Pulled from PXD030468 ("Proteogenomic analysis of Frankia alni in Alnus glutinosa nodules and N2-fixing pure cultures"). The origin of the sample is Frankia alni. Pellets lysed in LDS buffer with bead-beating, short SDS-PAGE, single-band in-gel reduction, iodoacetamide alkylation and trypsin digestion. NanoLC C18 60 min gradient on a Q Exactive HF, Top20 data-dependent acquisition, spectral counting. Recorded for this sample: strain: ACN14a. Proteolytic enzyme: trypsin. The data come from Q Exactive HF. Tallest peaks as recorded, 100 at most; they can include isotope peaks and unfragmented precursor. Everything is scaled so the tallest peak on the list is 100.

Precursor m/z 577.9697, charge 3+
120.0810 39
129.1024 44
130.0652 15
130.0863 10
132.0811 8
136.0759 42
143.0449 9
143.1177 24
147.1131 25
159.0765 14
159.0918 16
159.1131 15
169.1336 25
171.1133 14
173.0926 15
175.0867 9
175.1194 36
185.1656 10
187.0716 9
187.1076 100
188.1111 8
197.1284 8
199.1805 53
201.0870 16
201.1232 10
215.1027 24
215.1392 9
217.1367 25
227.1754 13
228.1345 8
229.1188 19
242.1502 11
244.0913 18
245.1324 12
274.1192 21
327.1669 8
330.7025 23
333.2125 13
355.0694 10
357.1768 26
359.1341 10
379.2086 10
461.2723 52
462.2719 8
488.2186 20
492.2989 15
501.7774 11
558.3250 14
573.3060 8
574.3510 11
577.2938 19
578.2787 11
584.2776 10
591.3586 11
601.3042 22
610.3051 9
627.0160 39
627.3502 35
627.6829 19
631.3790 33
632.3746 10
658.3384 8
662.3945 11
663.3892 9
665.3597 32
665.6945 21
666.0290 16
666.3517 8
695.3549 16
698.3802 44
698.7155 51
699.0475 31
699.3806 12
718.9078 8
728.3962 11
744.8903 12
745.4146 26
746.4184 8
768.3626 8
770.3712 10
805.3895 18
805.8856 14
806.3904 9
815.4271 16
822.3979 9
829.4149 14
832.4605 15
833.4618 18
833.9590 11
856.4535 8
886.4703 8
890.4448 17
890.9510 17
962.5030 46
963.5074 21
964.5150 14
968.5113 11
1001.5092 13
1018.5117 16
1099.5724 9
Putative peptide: LMNELIDASNGLGASVK (99%)
Elemental formula: C73H126N20O26S
Calculated mass: 1730.8873 Da
Precursor mass error: -0.0 ppm
Explained intensity: 25%
Backbone bonds with an ion: 12 of 16
Species: Frankia alni
Precursor neutral mass: 1730.887 Da
Order not shown by the fragments: L1-M2, N3-E4, G13-A14, S15-V16
Labelled peaks:
129.10: y1-H2O+
130.09: y1-NH3+
147.11: y1+
217.14: a2+
228.13: internal GLG
242.15: internal LGA
245.13: b2+
333.21: y3+
357.18: internal NEL
461.27: y5+
462.27: y5+ isotope
488.22: b4+
573.31: a5+
574.35: y6+
584.28: b5-NH3+
601.30: b5+
631.38: y7+
728.40: y8-NH3+
745.41: y8+
746.42: y8+ isotope
815.43: y9-NH3+
829.41: b7+
832.46: y9+
886.47: y10-NH3+
1001.51: y11-NH3+
1018.51: y11+